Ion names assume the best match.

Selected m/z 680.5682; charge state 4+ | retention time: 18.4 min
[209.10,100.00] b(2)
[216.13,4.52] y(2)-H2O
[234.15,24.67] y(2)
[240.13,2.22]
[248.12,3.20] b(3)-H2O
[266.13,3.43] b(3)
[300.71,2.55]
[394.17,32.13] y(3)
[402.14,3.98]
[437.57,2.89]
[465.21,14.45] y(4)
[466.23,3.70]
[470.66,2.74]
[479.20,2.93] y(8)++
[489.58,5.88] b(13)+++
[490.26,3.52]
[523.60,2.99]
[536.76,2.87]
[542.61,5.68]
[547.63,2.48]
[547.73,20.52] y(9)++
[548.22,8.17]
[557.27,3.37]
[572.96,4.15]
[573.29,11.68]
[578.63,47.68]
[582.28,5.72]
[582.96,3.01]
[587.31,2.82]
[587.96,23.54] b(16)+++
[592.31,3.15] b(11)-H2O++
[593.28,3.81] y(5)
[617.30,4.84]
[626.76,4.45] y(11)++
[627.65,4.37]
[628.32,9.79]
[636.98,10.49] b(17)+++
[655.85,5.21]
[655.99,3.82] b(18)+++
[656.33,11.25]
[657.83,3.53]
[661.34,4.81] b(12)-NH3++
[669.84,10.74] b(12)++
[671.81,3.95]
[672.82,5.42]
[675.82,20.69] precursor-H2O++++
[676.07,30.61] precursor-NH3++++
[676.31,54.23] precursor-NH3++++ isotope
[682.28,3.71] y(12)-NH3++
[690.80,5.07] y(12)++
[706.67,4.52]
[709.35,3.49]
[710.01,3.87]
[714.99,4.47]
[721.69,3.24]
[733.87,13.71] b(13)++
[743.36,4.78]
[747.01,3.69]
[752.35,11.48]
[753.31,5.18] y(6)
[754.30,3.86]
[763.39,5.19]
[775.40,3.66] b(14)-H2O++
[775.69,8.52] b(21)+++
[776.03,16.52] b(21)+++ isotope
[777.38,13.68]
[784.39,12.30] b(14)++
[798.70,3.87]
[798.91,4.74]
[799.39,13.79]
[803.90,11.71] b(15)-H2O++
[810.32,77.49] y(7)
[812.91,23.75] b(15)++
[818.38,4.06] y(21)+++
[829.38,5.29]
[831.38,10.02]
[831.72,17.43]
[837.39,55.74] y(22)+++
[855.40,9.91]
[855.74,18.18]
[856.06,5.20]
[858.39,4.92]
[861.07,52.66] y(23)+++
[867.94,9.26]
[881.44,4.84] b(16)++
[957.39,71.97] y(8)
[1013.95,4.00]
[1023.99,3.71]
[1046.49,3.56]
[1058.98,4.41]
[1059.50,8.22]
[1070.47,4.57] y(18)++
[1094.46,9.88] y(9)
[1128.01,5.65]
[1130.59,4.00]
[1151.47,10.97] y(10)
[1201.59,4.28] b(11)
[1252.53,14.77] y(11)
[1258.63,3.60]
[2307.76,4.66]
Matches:
- HAGSLINHRQSHQTGHFGC(cam)QAC(cam)SK with an M+1 precursor - 0.90
PTMs: carbamidomethylation on C19 and carbamidomethylation on C22
Elemental formula: C111H172N42O35S2
Intensity explained: 68%
Source protein: Zinc finger protein 646 (ZNF646, O15015)
Protein positions: 1214-1237
Residues the ladder does not order: S4-I6, N7-S11, S23-K24

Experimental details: The material is from Homo sapiens. Sample conditions: strain: U2OS; treatment: hydroxyurea; time: 2 h; extract: His10-SUMO-2 conjugate purification (denaturing). Enzymatic digestion was performed using trypsin. Fragmented by HCD.